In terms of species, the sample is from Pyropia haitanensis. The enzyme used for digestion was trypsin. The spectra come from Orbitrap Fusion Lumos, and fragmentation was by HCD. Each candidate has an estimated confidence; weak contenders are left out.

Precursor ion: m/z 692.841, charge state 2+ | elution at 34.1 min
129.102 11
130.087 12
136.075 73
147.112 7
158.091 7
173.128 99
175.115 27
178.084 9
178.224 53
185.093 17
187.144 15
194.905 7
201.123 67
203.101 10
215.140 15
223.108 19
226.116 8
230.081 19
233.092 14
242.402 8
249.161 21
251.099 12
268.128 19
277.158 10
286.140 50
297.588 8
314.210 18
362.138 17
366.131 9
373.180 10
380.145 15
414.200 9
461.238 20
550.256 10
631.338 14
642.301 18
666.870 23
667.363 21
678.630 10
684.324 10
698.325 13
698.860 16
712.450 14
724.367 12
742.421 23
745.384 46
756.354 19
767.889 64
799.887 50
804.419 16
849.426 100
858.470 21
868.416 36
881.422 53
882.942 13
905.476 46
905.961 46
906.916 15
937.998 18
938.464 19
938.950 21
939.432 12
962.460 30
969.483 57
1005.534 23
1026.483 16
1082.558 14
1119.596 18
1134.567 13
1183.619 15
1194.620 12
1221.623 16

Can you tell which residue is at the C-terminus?
Lysine (K)

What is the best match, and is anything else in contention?
* YSEFINAVEANK - 99%

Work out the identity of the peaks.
{"y1-H2O": 129.102, "y1-NH3": 130.087, "imm(Y)": 136.075, "y1": 147.112, "a2": 223.108, "b2-H2O": 233.092, "b2": 251.099, "b3-H2O": 362.138, "b3": 380.145, "y4": 461.238, "y6": 631.338, "prec-NH3^2": 684.324, "y7": 745.384, "y8": 858.470, "y9": 1005.534, "y10": 1134.567, "y11": 1221.623}

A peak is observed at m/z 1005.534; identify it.
Ion y9 is the peak at m/z 1005.534: the last 9 residues (FINAVEANK), charge 1+.

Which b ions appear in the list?
b2 and b3.

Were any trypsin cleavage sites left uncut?
None present.